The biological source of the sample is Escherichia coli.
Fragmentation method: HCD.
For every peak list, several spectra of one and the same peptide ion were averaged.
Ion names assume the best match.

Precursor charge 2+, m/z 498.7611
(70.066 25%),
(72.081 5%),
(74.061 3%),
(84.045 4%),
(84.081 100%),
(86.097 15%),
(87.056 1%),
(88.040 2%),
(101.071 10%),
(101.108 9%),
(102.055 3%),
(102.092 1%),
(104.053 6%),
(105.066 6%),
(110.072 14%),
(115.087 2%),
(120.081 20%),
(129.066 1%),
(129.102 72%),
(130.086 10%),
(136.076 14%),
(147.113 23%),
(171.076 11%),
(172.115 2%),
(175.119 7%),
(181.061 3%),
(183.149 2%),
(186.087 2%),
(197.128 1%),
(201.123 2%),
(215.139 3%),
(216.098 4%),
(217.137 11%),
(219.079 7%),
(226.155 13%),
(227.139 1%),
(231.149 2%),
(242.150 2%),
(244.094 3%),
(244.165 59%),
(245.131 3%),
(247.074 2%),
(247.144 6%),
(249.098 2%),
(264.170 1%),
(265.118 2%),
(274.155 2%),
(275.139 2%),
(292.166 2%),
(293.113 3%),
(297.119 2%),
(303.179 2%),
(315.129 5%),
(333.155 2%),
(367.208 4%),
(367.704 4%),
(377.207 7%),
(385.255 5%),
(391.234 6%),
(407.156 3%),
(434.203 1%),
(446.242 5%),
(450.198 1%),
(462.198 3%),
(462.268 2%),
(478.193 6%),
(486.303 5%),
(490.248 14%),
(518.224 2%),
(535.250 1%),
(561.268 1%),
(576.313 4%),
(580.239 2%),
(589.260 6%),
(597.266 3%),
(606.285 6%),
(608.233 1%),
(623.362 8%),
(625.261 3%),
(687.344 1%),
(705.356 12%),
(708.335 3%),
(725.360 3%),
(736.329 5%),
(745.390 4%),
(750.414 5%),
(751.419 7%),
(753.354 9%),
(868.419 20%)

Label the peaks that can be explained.
y(1)+ 147.113
y(2)+ 244.165
y(3)+ 391.234
y(4)+ 462.268
y(5)+ 576.313
y(6)+ 705.356
y(7)+ 868.419
b(2)+ 292.166
b(4)+ 535.250
b(5)+ 606.285
b(6)+ 753.354
y(1)-H2O+ 129.102
y(1)-NH3+ 130.086
y(2)-H2O+ 226.155
y(2)-NH3+ 227.139
y(6)-H2O+ 687.344
b(2)-H2O+ 274.155
b(2)-NH3+ 275.139
b(4)-NH3+ 518.224
b(5)-NH3+ 589.260
b(6)-NH3+ 736.329
a(1)+ 101.108
a(2)+ 264.170
a(6)+ 725.360
parent-NH3++ 490.248
internal-ENA-H2O 297.119
internal-ENA 315.129
internal-NAF 333.155
internal-YEN 407.156
internal-ENAF 462.198
internal-YENA 478.193
imm. P 70.066
imm. E-H2O 84.045
imm. K-NH3 84.081
imm. N 87.056
imm. E 102.055
imm. F 120.081
imm. Y 136.076

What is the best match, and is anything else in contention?
KYENAFPK - 99%

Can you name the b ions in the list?
b2, b4, b5 and b6.

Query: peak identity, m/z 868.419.
m/z 868.419 corresponds to y(7)+, i.e. the last 7 residues (YENAFPK), charge 1+.

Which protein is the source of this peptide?
Sulfate-binding protein (sbp, P0AG78), residues 289 to 296.